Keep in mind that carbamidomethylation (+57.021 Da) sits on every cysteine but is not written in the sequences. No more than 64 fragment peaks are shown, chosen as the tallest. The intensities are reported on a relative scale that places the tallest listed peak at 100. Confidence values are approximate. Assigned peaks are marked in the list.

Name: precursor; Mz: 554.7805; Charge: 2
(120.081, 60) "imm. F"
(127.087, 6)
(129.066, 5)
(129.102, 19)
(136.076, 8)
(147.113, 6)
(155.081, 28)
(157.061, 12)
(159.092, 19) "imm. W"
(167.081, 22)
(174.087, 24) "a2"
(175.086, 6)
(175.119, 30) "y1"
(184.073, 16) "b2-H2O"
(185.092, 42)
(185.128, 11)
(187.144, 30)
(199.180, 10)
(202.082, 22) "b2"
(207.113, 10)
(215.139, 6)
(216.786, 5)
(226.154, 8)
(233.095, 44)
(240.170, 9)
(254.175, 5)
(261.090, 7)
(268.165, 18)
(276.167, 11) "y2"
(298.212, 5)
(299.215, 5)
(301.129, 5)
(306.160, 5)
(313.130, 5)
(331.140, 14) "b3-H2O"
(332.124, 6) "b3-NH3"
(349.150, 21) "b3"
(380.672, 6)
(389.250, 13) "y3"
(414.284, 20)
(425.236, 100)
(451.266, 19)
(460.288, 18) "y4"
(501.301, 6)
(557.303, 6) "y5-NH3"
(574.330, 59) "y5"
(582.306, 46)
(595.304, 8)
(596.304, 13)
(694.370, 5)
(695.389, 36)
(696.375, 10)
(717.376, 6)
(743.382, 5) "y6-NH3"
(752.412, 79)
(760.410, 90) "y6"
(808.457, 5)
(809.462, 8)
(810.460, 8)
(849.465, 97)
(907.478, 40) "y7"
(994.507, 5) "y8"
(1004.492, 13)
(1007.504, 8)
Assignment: NSFWNALTR
Est. probability: 99%
Theoretical neutral mass: 1107.5461 Da; Share of listed intensity explained: 36%; Bond coverage: 8 of 8; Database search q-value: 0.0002; Protein: Trehalase (A0A0F7SGX0); Precursor neutral mass: 1107.546 Da

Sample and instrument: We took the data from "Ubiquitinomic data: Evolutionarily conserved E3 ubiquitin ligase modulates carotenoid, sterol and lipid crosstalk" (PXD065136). The sample under study is from Phaffia rhodozyma. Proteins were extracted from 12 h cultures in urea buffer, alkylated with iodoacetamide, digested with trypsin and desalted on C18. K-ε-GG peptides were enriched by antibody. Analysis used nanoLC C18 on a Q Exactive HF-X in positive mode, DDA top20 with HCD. Sample conditions: strain: CBS 6938; material: cells; time: 12 h culture; extract: K-ε-GG ubiquitin remnant peptide enrichment. Peptides were produced with trypsin as the protease. Spectra were acquired by HCD fragmentation; the instrument was Q Exactive HF-X.